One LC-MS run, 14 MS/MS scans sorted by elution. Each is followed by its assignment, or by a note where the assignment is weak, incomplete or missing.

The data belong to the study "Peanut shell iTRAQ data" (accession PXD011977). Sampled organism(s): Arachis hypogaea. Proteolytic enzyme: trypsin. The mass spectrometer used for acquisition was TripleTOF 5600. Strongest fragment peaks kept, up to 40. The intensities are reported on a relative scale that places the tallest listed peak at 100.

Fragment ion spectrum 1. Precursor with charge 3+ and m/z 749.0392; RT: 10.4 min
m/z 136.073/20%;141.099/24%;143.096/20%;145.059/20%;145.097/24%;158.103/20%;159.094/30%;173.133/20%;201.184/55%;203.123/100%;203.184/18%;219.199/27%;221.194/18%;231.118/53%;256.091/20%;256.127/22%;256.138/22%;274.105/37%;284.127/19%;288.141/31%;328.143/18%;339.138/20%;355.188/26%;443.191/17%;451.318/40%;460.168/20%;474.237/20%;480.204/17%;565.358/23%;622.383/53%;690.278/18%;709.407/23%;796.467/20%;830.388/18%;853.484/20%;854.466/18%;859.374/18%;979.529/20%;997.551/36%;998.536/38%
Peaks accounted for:
y1: 451.32
y2: 565.36
y3: 622.38
y4: 709.41
y6: 853.48
b2: 231.12
b3: 288.14
b7: 690.28
y8-H2O: 979.53
a2: 203.12
int(GES-H2O): 256.09
int(GES): 274.11
Best candidate: MVGESADSVTATVGSGSSGNK[iTRAQ8plex]
Conf.: fairly high

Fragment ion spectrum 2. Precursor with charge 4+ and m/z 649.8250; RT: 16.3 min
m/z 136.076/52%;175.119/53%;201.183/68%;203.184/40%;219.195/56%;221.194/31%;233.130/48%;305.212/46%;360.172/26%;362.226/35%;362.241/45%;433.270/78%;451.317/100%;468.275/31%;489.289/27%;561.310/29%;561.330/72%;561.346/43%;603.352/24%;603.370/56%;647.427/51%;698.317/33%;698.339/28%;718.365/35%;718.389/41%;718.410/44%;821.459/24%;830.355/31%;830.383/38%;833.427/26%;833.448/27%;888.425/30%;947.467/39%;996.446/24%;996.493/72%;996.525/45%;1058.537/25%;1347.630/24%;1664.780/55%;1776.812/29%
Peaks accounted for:
y1: 175.12
y9: 947.47
y12: 1347.63
y16²⁺: 888.43
b2: 433.27
b3: 561.33
b5: 821.46
b16-NH3²⁺: 996.45
imm. Y: 136.08
tag ion: 305.21
Best candidate: [iTRAQ8plex]-GAQPYIAEDERN[Deamidated]GMGNVSNLR
Conf.: medium

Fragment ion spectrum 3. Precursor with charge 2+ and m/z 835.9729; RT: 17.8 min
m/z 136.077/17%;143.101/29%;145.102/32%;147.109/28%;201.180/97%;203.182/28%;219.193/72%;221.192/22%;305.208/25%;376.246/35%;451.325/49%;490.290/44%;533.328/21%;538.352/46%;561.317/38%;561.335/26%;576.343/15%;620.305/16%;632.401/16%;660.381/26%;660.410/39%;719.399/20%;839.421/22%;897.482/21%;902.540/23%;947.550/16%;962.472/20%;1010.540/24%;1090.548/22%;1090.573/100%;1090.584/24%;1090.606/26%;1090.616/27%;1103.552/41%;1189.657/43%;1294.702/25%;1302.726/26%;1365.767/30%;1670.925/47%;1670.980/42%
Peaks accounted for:
y1: 451.33
y5: 897.48
y6: 1010.54
y9: 1294.70
b1: 376.25
b2: 490.29
b3: 561.34
b4: 660.41
b6: 902.54
a3: 533.33
Best candidate: [iTRAQ8plex]-ANAVIEMEGK[iTRAQ8plex] as its M+1 isotope
Conf.: high

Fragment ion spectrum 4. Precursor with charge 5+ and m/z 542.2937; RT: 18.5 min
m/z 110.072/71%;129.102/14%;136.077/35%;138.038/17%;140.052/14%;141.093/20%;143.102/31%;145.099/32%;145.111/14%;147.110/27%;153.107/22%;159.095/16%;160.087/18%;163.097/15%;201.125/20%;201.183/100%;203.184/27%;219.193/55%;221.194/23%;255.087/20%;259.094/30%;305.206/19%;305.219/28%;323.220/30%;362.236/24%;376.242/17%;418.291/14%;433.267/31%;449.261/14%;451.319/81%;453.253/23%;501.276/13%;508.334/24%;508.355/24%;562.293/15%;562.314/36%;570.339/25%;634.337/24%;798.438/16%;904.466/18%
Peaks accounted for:
y1: 451.32
b1: 433.27
b2: 570.34
b4: 798.44
imm. H: 110.07
Best candidate: [iTRAQ8plex]-QHVESSLGGVTVEQAISN[Deamidated]N[Deamidated]K[iTRAQ8plex]
Conf.: very low
Not ruled out: [iTRAQ8plex]-QHVESSLGGVTVEQAISNN[Deamidated]K[iTRAQ8plex] as its M+1 isotope [very low]; [iTRAQ8plex]-QHVESSLGGVTVEQ[Deamidated]AISNN[Deamidated]K[iTRAQ8plex] [very low]

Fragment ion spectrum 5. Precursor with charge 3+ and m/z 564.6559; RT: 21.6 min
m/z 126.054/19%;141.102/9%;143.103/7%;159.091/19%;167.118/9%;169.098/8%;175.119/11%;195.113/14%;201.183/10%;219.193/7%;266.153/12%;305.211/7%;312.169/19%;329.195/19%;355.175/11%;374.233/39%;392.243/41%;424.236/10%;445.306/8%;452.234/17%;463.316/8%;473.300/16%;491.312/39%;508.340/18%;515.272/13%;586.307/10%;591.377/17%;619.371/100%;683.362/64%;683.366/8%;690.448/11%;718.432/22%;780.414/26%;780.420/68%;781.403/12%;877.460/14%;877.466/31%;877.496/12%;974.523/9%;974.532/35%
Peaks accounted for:
y1: 175.12
y3: 329.20
y4: 515.27
y5: 586.31
y6: 683.36
y7: 780.41
y8: 877.47
y9: 974.52
b1: 392.24
b2: 491.31
b3: 619.37
b4: 718.43
y3-NH3: 312.17
b2-H2O: 473.30
a2: 463.32
a3: 591.38
a4: 690.45
int(PA-CO): 141.10
int(PP-CO): 167.12
int(PA): 169.10
int(PP): 195.11
int(PAW): 355.18
imm. W: 159.09
tag ion: 305.21
Best candidate: [iTRAQ8plex]-SVQVPPPPAWPGR
Conf.: high

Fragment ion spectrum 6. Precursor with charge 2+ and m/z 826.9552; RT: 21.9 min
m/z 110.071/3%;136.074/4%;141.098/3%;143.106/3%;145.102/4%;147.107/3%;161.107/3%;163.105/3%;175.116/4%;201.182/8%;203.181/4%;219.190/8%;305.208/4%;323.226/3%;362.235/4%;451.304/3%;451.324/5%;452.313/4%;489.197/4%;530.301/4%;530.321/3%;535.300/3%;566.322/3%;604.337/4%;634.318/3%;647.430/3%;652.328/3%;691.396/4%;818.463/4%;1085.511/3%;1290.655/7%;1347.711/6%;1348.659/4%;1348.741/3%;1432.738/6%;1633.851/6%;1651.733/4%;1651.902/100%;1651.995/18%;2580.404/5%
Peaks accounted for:
y1: 175.12
y6: 634.32
y12: 1290.66
b1: 362.24
b3: 604.34
b5: 818.46
precursor: 1651.90
tag ion: 305.21
Best candidate: [iTRAQ8plex]-GNQLTSLPASFGR as its M+1 isotope
Conf.: low

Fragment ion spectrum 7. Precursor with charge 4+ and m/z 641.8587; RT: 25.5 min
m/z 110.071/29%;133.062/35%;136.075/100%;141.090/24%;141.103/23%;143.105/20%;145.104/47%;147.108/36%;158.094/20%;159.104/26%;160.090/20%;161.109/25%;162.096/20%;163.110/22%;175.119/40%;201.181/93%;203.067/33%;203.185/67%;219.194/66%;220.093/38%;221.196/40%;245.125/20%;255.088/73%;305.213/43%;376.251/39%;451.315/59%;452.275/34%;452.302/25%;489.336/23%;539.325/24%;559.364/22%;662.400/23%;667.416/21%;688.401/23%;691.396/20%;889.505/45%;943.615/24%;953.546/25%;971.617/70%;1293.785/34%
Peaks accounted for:
y1: 175.12
y5: 559.36
y6: 688.40
b1: 452.28
b3: 971.62
b6: 1293.79
y1-NH3: 158.09
y2-NH3: 245.13
a3: 943.62
imm. Y: 136.08
tag ion: 305.21
Best candidate: [iTRAQ8plex]-FSK[iTRAQ8plex]PPQYAFSNEALISR as its M+1 isotope
Conf.: low
Not ruled out: [iTRAQ8plex]-FSK[iTRAQ8plex]PPQYAFSN[Deamidated]EALISR [very low]
A deamidated peptide is hard to tell from a heavier isotope of the unmodified one.

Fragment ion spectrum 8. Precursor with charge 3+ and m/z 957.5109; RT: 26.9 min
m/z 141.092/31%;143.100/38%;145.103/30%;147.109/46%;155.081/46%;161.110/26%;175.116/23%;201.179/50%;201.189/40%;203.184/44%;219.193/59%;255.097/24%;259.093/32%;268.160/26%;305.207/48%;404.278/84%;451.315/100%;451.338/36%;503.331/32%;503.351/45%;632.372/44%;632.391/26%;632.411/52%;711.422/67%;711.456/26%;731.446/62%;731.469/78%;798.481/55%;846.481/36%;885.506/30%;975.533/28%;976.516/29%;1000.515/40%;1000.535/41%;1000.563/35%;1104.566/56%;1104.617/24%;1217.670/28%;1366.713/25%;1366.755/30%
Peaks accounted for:
y1: 451.32
y3: 711.42
y4: 798.48
y5: 885.51
b1: 404.28
b2: 503.35
b3: 632.39
b4: 731.47
b5: 846.48
b6: 975.53
b7: 1104.57
b8: 1217.67
Best candidate: [iTRAQ8plex]-VVEVN[Deamidated]EELNSSPGLVNSSPYK[iTRAQ8plex]
Conf.: high

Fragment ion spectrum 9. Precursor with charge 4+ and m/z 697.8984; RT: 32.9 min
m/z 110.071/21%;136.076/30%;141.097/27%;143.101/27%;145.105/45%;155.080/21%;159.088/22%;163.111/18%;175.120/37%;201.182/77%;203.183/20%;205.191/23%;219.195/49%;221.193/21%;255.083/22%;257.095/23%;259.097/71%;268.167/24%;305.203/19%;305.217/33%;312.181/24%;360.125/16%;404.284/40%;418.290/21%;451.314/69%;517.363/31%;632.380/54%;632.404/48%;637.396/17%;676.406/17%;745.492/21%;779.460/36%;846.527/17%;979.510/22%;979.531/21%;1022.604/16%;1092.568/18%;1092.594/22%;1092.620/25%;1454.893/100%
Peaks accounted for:
y1: 451.31
y10: 1454.89
b1: 404.28
b2: 517.36
b3: 632.38
b5: 846.53
int(PGL): 268.17
Best candidate: [iTRAQ8plex]-VLDLTNNC[Carbamidomethyl]VPGLLNQRPQK[iTRAQ8plex] as its M+1 isotope
Conf.: very low
Not ruled out: [iTRAQ8plex]-VLDLTNN[Deamidated]C[Carbamidomethyl]VPGLLNQRPQK[iTRAQ8plex] [very low]; [iTRAQ8plex]-VLDLTN[Deamidated]NC[Carbamidomethyl]VPGLLNQRPQK[iTRAQ8plex] [very low]

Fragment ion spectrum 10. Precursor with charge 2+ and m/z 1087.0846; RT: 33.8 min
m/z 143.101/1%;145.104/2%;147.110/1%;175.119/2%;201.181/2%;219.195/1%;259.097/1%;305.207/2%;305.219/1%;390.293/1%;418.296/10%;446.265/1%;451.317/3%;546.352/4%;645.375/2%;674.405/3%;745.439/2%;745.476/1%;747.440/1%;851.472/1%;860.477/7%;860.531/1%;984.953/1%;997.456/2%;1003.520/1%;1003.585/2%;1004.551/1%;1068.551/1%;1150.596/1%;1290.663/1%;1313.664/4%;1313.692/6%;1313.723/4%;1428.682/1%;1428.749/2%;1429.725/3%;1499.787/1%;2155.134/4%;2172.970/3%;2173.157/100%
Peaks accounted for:
y1: 175.12
y4: 446.27
y6: 645.38
y12: 1313.69
b1: 418.30
b2: 546.35
b3: 674.41
b4: 745.44
b5: 860.48
precursor: 2173.16
Best candidate: [iTRAQ8plex]-IQQAN[Deamidated]YFGSLTQASAIR
Conf.: fairly high

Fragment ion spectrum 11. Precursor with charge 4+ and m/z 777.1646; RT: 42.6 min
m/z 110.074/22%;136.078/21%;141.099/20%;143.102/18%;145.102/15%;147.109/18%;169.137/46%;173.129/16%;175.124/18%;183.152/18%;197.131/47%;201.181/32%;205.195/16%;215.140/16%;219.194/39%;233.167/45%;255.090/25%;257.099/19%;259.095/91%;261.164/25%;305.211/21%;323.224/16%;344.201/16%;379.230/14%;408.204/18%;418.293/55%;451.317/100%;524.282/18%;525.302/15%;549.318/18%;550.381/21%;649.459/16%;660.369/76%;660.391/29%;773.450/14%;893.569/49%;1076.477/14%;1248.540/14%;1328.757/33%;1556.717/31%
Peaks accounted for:
y1: 451.32
y2: 550.38
y3: 649.46
y5: 893.57
y9: 1328.76
b2: 261.16
a2: 233.17
imm. H: 110.07
tag ion: 305.21
Best candidate: FIEDSSIPVVTVFNNDPSNHPFVVK[iTRAQ8plex]
Conf.: fairly high

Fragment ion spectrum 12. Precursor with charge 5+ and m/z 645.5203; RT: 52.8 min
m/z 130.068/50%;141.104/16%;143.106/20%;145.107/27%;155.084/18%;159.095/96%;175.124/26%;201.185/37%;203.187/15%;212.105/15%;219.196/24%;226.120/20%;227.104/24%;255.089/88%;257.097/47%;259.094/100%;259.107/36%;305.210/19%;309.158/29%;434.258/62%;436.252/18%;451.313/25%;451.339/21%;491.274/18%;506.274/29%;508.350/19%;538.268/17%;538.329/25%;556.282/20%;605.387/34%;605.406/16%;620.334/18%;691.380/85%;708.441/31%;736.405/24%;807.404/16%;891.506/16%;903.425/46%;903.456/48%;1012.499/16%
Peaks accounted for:
y4: 506.27
y8: 903.43
b1: 434.26
b2: 620.33
b3: 691.38
int(APG): 226.12
imm. W: 159.10
tag ion: 305.21
Best candidate: [iTRAQ8plex]-EWAPGATSAALIGDFNNWNPNADVMTR as its M+1 isotope
Conf.: low

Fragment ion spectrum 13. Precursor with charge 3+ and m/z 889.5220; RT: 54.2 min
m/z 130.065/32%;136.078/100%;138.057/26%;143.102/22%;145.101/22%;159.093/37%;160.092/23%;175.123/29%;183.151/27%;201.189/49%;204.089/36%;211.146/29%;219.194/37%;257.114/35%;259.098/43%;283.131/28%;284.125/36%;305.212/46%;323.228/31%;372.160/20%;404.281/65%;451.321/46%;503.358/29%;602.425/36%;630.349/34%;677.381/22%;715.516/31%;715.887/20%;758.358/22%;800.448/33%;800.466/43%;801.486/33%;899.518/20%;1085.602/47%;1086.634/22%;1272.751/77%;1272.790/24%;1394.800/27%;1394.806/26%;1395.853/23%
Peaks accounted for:
y6: 630.35
y8: 800.47
y9: 899.52
y11: 1085.60
y14: 1394.80
b1: 404.28
b2: 503.36
b3: 602.43
b4: 715.52
b9: 1272.75
tag ion: 305.21
Best candidate: [iTRAQ8plex]-VVVLNTN[Deamidated]NLPLVGEVGLGADLVR
Conf.: very low
Not ruled out: [iTRAQ8plex]-VVVLNTNN[Deamidated]LPLVGEVGLGADLVR [very low]; [iTRAQ8plex]-VVVLN[Deamidated]TNNLPLVGEVGLGADLVR [very low]
Localization is not certain.

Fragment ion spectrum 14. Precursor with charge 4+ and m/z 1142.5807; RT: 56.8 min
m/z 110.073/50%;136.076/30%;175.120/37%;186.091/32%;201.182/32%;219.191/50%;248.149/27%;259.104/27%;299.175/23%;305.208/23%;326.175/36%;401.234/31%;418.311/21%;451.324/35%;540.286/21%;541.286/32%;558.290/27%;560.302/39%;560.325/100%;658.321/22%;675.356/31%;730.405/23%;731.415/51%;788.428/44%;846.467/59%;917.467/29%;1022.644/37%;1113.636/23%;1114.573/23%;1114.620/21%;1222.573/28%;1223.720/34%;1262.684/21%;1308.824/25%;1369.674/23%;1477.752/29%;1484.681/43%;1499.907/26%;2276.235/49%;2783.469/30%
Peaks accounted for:
y1: 175.12
y5: 560.33
y7: 788.43
y8: 917.47
y11: 1222.57
y13: 1484.68
b4: 1022.64
b6: 1223.72
b16: 2276.24
b20: 2783.47
y6-NH3: 658.32
int(ANI): 299.18
int(PID): 326.18
imm. H: 110.07
imm. Y: 136.08
Best candidate: [iTRAQ8plex]-LK[iTRAQ8plex]GDNSLYGSSPIDYGHIEQWIDFSSMEIDANISR as its M+1 isotope
Conf.: fairly high